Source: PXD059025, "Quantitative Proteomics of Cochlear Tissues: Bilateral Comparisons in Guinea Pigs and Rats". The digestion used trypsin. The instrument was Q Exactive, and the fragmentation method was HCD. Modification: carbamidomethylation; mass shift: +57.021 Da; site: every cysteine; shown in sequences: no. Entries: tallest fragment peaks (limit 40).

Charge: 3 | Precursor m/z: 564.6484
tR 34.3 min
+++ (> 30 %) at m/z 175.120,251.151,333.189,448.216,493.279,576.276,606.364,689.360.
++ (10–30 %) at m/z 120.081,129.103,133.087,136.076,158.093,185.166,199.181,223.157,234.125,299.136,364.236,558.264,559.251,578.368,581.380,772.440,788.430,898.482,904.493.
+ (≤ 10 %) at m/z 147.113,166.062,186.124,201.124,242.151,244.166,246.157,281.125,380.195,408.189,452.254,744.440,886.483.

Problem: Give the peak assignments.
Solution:
158.093 → y1-NH3
175.120 → y1
223.157 → a2
242.151 → internal IQ
246.157 → y2
251.151 → b2
281.125 → internal PSN-H2O
299.136 → internal PSN
333.189 → y3
364.236 → b3
380.195 → internal HLE
448.216 → y4
493.279 → b4
558.264 → y5-H2O
559.251 → y5-NH3
576.276 → y5
578.368 → a5
606.364 → b5
689.360 → y6
772.440 → b7-H2O
788.430 → y7
886.483 → b8-H2O
904.493 → b8

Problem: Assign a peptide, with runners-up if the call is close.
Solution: LHLELPSNVIQDSAR (confidence 99%)

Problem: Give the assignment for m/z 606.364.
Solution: The signal at m/z 606.364 is annotated b5: the first 5 residues (LHLEL), charge 1+.

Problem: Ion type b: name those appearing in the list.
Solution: b2, b3, b4, b5 and b8.

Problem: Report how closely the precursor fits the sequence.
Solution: A theoretical m/z of 564.6407 puts the error at +13.7 ppm.